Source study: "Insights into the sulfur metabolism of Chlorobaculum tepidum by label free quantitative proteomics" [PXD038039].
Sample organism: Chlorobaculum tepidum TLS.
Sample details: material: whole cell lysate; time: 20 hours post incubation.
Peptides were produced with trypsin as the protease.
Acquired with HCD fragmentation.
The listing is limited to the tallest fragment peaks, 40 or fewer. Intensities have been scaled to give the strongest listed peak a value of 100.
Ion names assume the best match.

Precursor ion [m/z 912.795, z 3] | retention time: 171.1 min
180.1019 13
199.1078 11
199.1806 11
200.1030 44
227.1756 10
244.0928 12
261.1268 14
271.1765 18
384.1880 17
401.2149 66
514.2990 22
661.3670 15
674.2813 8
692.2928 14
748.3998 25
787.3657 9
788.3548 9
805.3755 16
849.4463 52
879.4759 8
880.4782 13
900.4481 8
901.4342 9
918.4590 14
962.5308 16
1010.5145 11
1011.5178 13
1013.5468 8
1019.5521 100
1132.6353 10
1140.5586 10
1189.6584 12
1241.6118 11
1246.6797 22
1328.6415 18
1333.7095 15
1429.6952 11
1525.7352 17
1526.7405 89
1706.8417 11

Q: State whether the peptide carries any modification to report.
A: Yes. Mods: oxidation on M2.

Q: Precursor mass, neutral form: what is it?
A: 2735.363 Da, calculated as (m/z − 1.00728) × 3.

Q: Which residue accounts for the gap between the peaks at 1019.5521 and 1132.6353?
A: The spacing of 113.0832 matches leucine or isoleucine (L/I), whose residue mass is 113.0841.

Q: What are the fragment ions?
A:
ion	m/z
y3	401.2149
y4	514.2990
y5	661.3670
y6	748.3998
y7	849.4463
y8	962.5308
y9	1019.5521
y10	1132.6353
y11	1189.6584
y12	1246.6797
y13	1333.7095
b2	261.1268
b6	692.2928
b7	805.3755
b8	918.4590
y3-NH3	384.1880
b6-H2O	674.2813
b7-H2O	787.3657
b7-NH3	788.3548
b8-H2O	900.4481
b8-NH3	901.4342
int IL-CO	199.1806
int IL	227.1756
int GGE	244.0928

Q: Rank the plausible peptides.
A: LM(ox)TTNDILIGGEESGGIGITSFLPER
Probability: 99%

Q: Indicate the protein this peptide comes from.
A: Phosphoglucomutase/phosphomannomutase family protein (CT0279, Q8KFP3), residues 315 to 340.

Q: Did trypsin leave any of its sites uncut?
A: No, none.

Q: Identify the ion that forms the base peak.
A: The peak at m/z 1019.5521 belongs to y9, i.e. the last 9 residues (GITSFLPER), charge 1+.

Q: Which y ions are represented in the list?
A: y3, y4, y5, y6, y7, y8, y9, y10, y11, y12 and y13.